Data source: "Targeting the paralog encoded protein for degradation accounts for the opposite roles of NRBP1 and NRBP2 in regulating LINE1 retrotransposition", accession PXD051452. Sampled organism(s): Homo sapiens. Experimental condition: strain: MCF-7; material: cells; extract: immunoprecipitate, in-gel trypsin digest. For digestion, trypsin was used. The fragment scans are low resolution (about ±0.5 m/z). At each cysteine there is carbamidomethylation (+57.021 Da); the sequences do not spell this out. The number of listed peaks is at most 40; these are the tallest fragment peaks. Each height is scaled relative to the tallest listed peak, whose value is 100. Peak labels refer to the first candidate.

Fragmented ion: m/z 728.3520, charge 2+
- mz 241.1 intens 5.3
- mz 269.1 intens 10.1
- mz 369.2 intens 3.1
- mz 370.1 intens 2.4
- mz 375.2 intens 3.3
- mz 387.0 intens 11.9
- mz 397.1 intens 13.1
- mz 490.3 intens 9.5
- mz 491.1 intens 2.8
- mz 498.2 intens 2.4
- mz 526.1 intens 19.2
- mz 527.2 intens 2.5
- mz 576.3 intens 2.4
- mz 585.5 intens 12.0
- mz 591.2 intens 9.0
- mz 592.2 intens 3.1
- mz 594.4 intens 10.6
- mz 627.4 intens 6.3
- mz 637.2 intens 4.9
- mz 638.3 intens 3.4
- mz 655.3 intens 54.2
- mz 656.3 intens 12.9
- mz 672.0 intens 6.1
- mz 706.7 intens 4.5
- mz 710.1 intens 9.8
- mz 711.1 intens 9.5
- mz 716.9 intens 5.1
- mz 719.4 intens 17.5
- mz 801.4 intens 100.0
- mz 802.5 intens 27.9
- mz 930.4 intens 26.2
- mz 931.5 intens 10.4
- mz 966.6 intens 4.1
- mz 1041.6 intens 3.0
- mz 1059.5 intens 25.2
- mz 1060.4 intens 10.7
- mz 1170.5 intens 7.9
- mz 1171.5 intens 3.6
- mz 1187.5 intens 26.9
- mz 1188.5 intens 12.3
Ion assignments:
- 241.1: a2
- 269.1: b2
- 369.2: a3
- 375.2: y3
- 397.1: b3
- 490.3: y4
- 491.1: y4 M+1
- 498.2: a4
- 526.1: b4
- 527.2: b4 M+1
- 585.5: y10-H2O++
- 591.2: y5
- 592.2: y5 M+1
- 594.4: y10++
- 627.4: a5
- 637.2: b5-H2O
- 655.3: b5
- 656.3: b5 M+1
- 719.4: prec-H2O++
- 801.4: y7
- 802.5: y7 M+1
- 930.4: y8
- 931.5: y8 M+1
- 966.6: b8
- 1059.5: y9
- 1060.4: y9 M+1
- 1170.5: y10-NH3
- 1171.5: y10-NH3 M+1
- 1187.5: y10
- 1188.5: y10 M+1
Matches:
1) (+26.02)-LEQEEPLTDAER | 80%
2) other | 20%